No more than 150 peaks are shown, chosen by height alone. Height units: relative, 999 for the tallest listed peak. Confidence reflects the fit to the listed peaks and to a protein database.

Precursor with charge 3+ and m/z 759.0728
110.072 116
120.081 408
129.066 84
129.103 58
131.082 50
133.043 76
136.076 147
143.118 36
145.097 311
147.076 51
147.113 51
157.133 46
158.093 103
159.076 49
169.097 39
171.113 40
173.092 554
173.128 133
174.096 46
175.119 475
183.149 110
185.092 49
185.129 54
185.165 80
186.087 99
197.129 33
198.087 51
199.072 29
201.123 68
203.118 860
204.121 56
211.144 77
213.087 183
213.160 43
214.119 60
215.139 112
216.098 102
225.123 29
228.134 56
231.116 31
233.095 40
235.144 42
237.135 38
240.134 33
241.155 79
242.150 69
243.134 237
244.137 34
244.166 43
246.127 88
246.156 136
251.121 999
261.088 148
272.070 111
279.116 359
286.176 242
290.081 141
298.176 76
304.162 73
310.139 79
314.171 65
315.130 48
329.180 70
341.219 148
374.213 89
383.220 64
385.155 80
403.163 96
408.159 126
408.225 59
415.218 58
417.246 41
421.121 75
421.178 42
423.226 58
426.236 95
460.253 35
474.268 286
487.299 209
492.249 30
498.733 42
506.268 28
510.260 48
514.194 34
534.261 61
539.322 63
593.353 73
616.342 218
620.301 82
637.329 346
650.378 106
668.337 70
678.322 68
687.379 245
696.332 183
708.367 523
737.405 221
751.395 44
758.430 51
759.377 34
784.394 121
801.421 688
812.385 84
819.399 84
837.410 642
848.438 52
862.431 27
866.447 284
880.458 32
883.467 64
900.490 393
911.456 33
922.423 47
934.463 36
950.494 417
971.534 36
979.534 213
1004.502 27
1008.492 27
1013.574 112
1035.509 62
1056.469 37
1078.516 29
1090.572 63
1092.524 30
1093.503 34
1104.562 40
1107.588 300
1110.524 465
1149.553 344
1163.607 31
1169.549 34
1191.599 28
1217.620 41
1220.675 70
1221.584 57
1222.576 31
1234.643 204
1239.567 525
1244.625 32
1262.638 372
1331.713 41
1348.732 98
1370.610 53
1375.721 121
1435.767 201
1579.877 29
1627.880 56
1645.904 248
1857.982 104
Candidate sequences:
- ASGLETHPELGGLLVNAELQAR (99%)
Mods: none
Precursor error: -0.1 ppm
Bonds covered: 17 of 21
Neutral mass: 2274.197 Da
Order not shown by the fragments: A1-S2, E5-H7, P8-E9
Labelled peaks: H immonium (110.072) | a(2) (131.082) | y(1)-NH3 (158.093) | b(2) (159.076) | y(1) (175.119) | b(3)-H2O (198.087) | b(3) (216.098) | internal LGG (228.134) | y(2) (246.156) | internal AEL (314.171) | internal NAE (315.130) | b(4) (329.180) | internal LGGL (341.219) | y(3) (374.213) | y(4) (487.299) | y(5) (616.342) | a(7) (668.337) | b(7)-H2O (678.322) | y(6) (687.379) | b(7) (696.332) | y(7)-NH3 (784.394) | y(7) (801.421) | y(8)-NH3 (883.467) | y(8) (900.490) | b(9) (922.423) | y(9) (1013.574) | b(10) (1035.509) | b(11) (1092.524) | b(12) (1149.553) | a(13) (1234.643) | b(13)-H2O (1244.625) | b(13) (1262.638) | b(14) (1375.721) | y(15) (1579.877)

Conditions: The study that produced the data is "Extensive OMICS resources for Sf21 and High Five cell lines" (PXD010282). The study covers Spodoptera frugiperda and Trichoplusia ni. Sample conditions: strain: Sf21; material: cells; extract: tryptic peptides, high pH reversed-phase prefractionated; method: MaxQuant Andromeda peak list, HCD FTMS. Proteolytic enzyme: trypsin. Multiply charged fragments may be listed at their singly charged m/z, since the data were charge-deconvoluted.